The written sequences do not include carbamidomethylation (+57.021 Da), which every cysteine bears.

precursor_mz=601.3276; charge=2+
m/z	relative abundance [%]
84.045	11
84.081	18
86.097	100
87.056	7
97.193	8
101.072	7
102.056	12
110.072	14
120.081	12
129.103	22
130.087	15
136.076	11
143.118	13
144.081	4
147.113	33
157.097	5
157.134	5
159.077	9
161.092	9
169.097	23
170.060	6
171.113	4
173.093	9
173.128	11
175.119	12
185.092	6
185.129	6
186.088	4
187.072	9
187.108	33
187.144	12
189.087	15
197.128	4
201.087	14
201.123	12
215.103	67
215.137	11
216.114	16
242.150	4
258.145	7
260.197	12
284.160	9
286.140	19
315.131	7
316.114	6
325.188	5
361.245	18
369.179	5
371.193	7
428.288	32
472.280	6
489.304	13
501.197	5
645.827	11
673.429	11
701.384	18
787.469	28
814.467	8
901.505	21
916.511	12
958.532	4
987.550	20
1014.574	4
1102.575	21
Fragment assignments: 147.113 y(1) +K; 260.197 y(2) +L; 361.245 y(3) +T; 489.304 y(4) +Q; 673.429 y(6) +AL; 787.469 y(7) +N; 916.511 y(8) +E; 987.550 y(9) +A; 1102.575 y(10) +D; 215.103 b(2) +VD; 286.140 b(3) +A; 129.103 y(1)-H2O; 130.087 y(1)-NH3; 472.280 y(4)-NH3; 187.108 a(2); 258.145 a(3); 157.134 AL-CO internal; 159.077 DA-CO internal; 173.093 AE-CO internal; 185.129 AL internal; 186.088 NA internal; 187.072 DA internal; 187.144 TL-CO internal; 197.128 TL-H2O internal; 201.087 AE internal; 215.137 TL internal; 242.150 LQ internal; 315.131 AEN internal; 316.114 DAE internal; 84.045 E-H2O immonium; 84.081 K-NH3 immonium; 86.097 L/I immonium; 87.056 N immonium; 101.072 Q immonium; 102.056 E immonium
Top hit: VDAENALQTLK 99%
Modifications: none
Molecular formula: C51H88N14O19
Theoretical neutral mass: 1200.6350 Da
Mass error: +4.7 ppm
Bond coverage: 9 of 10
Measured neutral mass: 1200.641 Da

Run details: Peptides were produced with trypsin as the protease. What were the spectra measured on? Q Exactive HF.